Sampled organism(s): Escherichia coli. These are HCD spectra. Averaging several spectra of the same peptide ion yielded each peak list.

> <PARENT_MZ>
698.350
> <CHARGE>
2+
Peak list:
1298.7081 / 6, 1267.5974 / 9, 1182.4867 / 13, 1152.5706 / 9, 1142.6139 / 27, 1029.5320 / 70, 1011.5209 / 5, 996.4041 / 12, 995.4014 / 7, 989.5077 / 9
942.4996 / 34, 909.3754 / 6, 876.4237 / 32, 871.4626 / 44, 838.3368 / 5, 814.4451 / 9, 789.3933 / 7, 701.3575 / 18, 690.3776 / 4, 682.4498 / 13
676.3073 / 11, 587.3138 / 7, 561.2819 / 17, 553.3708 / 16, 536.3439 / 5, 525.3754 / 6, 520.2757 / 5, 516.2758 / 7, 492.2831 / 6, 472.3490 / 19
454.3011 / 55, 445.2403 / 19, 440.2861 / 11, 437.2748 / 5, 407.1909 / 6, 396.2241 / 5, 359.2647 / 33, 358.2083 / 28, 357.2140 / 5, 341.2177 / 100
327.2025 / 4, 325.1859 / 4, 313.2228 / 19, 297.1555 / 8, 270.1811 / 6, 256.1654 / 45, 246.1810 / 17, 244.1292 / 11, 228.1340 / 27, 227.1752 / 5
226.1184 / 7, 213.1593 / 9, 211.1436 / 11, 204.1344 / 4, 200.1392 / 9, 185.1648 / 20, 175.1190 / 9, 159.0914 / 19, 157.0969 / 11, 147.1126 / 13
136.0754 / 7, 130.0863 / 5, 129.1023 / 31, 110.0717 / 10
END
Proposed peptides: {"KDYISIDSPMAR": "good, 90%"}
Monoisotopic mass: 1394.6864 Da; Protein match: Transcription elongation factor GreB (greB, P30128); Stretches of unproven order: S8-A11
Fragment matches:
136.0754 → Y immonium
175.1190 → y(1)
226.1184 → b(2)-H2O
244.1292 → b(2)
407.1909 → b(3)
492.2831 → a(4)
520.2757 → b(4)
561.2819 → y(5)
676.3073 → y(6)
789.3933 → y(7)
876.4237 → y(8)
989.5077 → y(9)
1152.5706 → y(10)
1267.5974 → y(11)